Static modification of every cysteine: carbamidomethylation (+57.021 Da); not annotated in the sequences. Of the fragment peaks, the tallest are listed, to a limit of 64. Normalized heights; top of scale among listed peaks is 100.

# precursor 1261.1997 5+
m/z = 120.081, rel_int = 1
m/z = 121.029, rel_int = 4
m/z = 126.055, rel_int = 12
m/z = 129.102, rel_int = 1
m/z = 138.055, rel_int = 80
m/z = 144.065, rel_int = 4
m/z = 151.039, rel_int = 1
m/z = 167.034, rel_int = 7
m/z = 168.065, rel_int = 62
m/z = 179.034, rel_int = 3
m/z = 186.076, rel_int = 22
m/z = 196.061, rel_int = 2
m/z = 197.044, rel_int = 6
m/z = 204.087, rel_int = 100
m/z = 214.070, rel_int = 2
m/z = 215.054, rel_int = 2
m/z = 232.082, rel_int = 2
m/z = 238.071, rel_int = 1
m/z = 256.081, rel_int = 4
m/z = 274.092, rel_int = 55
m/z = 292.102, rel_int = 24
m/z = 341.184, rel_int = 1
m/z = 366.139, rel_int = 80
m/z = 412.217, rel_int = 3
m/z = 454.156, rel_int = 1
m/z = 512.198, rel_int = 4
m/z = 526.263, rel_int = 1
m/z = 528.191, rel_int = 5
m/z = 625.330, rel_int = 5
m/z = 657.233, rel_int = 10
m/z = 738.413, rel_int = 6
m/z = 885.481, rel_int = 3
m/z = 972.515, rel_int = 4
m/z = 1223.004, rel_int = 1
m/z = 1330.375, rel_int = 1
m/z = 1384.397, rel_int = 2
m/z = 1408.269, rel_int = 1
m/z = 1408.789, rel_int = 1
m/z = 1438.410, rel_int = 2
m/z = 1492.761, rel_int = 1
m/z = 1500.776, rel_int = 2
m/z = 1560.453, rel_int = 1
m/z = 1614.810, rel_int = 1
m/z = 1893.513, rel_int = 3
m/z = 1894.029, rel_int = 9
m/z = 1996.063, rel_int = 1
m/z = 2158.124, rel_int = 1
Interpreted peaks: no ion series assigned
Best match: unassigned

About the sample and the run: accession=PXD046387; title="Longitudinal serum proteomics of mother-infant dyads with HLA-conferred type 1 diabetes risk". Taxon: Homo sapiens. Sample details: material: serum; clinical group: HLA-conferred type 1 diabetes risk; time: time of delivery. Cleaved with trypsin. Fragmentation by HCD; spectra measured on Q Exactive HF.